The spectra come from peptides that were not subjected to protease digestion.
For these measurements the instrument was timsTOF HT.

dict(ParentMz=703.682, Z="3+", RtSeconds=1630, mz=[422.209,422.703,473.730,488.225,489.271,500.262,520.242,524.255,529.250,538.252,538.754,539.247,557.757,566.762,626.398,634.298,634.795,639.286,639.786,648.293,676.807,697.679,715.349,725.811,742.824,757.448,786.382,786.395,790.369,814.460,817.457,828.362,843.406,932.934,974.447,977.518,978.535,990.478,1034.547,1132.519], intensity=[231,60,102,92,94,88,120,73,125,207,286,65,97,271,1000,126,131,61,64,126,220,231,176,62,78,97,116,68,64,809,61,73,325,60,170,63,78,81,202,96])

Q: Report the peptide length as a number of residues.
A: 20 residues long.

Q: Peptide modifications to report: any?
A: The answer is no.

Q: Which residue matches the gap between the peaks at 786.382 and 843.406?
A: gap=57.024; residue=glycine (G); residue mass=57.021

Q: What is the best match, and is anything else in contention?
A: TNRGASQAGMTGYGMPRQIL
Match confidence: 0.99

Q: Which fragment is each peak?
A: 422.209 [b9++] | 489.271 [y8++] | 500.262 [b5] | 529.250 [b11-H2O++] | 538.252 [b11++] | 557.757 [b12-H2O++] | 566.762 [b12++] | 626.398 [y5] | 639.286 [b13-H2O++] | 639.786 [b13-NH3++] | 648.293 [b13++] | 676.807 [b14++] | 697.679 [precursor-H2O+++] | 715.349 [b7] | 757.448 [y6] | 786.382 [b8] | 814.460 [y7] | 843.406 [b9] | 932.934 [b18++] | 974.447 [b10] | 977.518 [y8] | 1034.547 [y9] | 1132.519 [b12]